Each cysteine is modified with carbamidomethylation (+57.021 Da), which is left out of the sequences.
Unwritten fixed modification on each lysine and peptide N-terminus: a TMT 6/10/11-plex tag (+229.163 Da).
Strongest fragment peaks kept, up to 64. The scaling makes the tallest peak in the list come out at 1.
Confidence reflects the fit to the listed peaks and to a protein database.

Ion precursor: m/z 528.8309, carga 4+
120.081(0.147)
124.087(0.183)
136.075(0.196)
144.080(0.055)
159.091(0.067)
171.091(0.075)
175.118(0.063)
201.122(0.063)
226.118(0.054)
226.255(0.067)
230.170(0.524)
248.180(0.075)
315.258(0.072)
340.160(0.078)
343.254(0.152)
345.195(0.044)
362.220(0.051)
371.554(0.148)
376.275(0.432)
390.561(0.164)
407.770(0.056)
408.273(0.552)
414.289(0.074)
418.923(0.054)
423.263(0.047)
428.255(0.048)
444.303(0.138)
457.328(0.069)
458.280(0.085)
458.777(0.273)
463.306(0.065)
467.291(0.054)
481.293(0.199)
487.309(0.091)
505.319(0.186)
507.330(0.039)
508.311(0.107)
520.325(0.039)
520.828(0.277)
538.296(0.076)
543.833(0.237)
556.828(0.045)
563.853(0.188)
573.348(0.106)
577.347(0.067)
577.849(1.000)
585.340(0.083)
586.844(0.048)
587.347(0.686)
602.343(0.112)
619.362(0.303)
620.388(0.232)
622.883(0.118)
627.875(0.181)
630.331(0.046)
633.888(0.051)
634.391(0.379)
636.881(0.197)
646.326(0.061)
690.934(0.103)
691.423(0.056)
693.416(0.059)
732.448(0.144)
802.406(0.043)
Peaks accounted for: y1 at 376.275; y2 at 505.319; y3 at 619.362; y4 at 732.448; y5^2+ at 423.263; b1 at 345.195; b2 at 458.280; b3^2+ at 408.273; b5^2+ at 520.828; b6^2+ at 577.849; b7^2+ at 634.391; b8^2+ at 690.934; y2-H2O at 487.309; int. PQN at 340.160; intact tag at 230.170
Peptide call: DLKPQNLLINEK
Reliability: near certain, 99%
Modifications: only the fixed ones
Molecular formula: C87[13C]12H169N20[15N]3O26
Precursor error: +1.0 ppm
Intensity explained: 43%
Neutral mass: 2111.294 Da
Order not shown by the fragments: P4-Q5

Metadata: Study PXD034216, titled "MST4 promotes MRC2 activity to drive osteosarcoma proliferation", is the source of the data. Source species: Homo sapiens. Experimental condition: strain: SaOS-2; material: osteosarcoma cells; tmt mix: MST4 overexpression and empty vector control, three replicates each. Enzyme: trypsin. The mass spectrometer used was Orbitrap Fusion, with HCD as the fragmentation method.